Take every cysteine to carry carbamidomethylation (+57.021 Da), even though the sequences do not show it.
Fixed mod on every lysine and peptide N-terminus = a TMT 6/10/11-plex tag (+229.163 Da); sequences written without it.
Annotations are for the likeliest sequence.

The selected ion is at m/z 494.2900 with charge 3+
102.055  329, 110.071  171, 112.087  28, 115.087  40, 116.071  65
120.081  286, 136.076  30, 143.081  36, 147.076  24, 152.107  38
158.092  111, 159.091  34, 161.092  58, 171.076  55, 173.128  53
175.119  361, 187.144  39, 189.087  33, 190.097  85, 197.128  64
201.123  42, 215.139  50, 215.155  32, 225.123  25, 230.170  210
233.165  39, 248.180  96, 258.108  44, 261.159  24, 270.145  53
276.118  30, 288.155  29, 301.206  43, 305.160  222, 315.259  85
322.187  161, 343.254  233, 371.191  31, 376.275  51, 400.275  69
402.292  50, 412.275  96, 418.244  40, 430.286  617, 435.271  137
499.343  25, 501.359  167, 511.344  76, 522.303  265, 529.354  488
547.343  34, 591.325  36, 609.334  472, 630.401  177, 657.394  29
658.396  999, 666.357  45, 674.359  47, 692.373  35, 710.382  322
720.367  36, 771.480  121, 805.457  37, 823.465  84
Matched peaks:
- y1, 175.119
- y2, 322.187
- y3, 435.271
- y4, 522.303
- y5, 609.334
- y6, 710.382
- y7, 823.465
- b1, 343.254
- b2, 430.286
- b3, 529.354
- b4, 658.396
- b5, 771.480
- y1-NH3, 158.092
- y2-NH3, 305.160
- y3-NH3, 418.244
- y5-H2O, 591.325
- y6-H2O, 692.373
- y7-H2O, 805.457
- b2-H2O, 412.275
- b3-H2O, 511.344
- a1, 315.259
- a2, 402.292
- a3, 501.359
- a4, 630.401
- internal TS-CO, 161.092
- internal TS-H2O, 171.076
- internal SL-CO, 173.128
- internal LT-CO, 187.144
- internal TS, 189.087
- internal LT-H2O, 197.128
- internal SL, 201.123
- internal LT, 215.139
- internal LF-CO, 233.165
- internal TSS-H2O, 258.108
- internal LF, 261.159
- internal SSL-H2O, 270.145
- internal TSS, 276.118
- internal SSL, 288.155
- imm E, 102.055
- imm R-NH3, 112.087
- imm F, 120.081
- tag ion, 230.170
Matches:
- LSVELTSSLFR | confident, 99%
Chemical formula: C64[13C]4H114N15[15N]O20 | Monoisotopic mass: 1479.8500 Da | Error: -1.2 ppm | Bonds covered: 10 of 10 | Protein: Catenin beta-1 (Ctnnb1, Q02248) | Protein positions: 674-684 | Organism: Mus musculus | Measured neutral mass: 1479.848 Da | Order not shown by the fragments: none

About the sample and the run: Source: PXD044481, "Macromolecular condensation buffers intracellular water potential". This sample is of Mus musculus origin. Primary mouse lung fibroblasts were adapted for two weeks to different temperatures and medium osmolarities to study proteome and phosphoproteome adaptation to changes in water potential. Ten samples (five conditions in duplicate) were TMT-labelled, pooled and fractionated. Recorded for this sample: material: primary lung fibroblasts; tmt channels: control, hypoosmotic, hyperosmotic, low temperature, high temperature (duplicates) mixed in one run. Digest: trypsin. The mass spectrometer used was Q Exactive, with HCD as the fragmentation method.